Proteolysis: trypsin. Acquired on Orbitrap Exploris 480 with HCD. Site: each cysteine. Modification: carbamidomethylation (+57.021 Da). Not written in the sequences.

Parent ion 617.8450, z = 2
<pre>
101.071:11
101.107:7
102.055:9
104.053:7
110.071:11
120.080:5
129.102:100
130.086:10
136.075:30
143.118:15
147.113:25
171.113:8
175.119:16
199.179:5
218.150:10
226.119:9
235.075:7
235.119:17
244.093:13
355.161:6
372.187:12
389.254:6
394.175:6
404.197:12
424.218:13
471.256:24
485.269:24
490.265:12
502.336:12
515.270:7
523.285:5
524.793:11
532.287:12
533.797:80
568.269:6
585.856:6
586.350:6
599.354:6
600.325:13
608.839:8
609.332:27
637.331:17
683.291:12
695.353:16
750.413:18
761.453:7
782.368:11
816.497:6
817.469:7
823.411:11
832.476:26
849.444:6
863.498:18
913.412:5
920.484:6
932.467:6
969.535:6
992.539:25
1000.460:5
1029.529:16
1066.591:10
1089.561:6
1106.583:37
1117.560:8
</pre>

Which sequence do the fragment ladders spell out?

The neutral mass of the precursor (m/z 617.8450, 2+) is 1233.675 Da.

From the C-terminus, the y series, with water plus one proton (19.018) as its origin:
y1 147.113: +128.095 = K
y? 424.218: +277.105 = a gap, perhaps N + Y
y? 523.285: +99.067 = V
y? 637.331: +114.046 = N
y? 750.413: +113.082 = L/I
y? 863.498: +113.085 = L/I
y? 992.539: +129.041 = E
y? 1106.583: +114.044 = N
Subtracting the last y ion from MH+: 128.10 = K

b series read N-terminus first; origin at a proton (1.007):
b? 372.187: +371.180 = a gap, not read here
b? 485.269: +113.082 = L/I

Partial sequence: KNELLNV<gap 277.105>K. Mass does not tell L from I, so L stands for either.

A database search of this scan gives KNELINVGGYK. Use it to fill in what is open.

Gap 277.105 -> GGY (277.106)
Calculated mass 1233.672 Da; observed 1233.675 Da.

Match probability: 99%
Explained peaks: a1 (101.107), E immonium (102.055), y1-H2O (129.102), y1-NH3 (130.086), Y immonium (136.075), y1 (147.113), b2-NH3 (226.119), b3-NH3 (355.161), b3 (372.187), y4 (424.218), b4 (485.269), y5 (523.285), p-H2O(2+) (608.839), p-NH3(2+) (609.332), y6 (637.331), y7 (750.413), y8 (863.498), y9 (992.539), y10-NH3 (1089.561), y10 (1106.583)